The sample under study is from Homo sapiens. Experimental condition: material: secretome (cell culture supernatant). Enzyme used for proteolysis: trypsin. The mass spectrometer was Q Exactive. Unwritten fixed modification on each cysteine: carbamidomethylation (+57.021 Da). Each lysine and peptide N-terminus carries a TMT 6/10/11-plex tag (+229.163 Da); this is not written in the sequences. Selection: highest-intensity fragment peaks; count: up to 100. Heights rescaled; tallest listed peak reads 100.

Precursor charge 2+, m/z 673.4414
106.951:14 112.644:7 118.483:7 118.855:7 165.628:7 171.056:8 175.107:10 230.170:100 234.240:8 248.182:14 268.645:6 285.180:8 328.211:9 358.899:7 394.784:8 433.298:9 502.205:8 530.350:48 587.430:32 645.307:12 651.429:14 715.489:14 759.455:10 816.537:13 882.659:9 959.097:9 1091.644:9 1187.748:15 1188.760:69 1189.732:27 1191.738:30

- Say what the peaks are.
  intact tag 230.170, y3 530.350, b1 587.430, b3 715.489, b4 816.537, y6 759.455, y2 433.298

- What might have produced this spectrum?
    KGATPGK (0.90)

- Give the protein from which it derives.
  Nucleolin (NCL, P19338), residues 110 to 116.